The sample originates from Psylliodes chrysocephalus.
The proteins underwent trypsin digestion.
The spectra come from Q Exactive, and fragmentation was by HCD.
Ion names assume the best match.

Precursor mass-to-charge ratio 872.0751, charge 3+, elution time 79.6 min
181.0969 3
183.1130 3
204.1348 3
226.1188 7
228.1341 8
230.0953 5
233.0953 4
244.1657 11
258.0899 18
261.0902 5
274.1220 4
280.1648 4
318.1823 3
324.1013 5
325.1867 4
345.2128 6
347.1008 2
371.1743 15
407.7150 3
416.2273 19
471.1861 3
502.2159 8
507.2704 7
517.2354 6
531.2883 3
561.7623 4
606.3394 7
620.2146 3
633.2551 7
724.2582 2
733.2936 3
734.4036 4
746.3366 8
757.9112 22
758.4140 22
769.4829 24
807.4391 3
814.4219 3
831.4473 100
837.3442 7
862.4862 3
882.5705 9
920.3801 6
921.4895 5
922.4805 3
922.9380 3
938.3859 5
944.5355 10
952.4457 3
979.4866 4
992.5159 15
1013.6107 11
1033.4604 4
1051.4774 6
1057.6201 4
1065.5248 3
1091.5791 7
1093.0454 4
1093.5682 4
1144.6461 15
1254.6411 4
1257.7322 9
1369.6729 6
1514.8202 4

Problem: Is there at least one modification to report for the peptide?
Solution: Yes, list carbamidomethylation on C2, carbamidomethylation on C12 and carbamidomethylation on C13.

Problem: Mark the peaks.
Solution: 507.2704: y4; 606.3394: y5; 734.4036: y6; 831.4473: y7; 416.2273: y7++; 944.5355: y8; 1057.6201: y9; 324.1013: b2; 724.2582: b6; 837.3442: b7; 938.3859: b8; 1051.4774: b9; 814.4219: y7-NH3; 407.7150: y7-NH3++; 920.3801: b8-H2O; 1033.4604: b9-H2O; 347.1008: int ADC[Carbamidomethyl]

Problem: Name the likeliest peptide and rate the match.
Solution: YC[Carbamidomethyl]VGDEITIADC[Carbamidomethyl]C[Carbamidomethyl]LIPQVFNAR (confidence 99%)
Probable second peptide in the scan: LNPC[Carbamidomethyl]LMMIPTLLTPK/2 at m/z 871.47, with 228.1341: b2; 244.1657: y2; 325.1867: b3; 345.2128: y3; 769.4829: y7; 882.5705: y8; 1013.6107: y9; 1144.6461: y10; 1257.7322: y11; 1514.8202: y13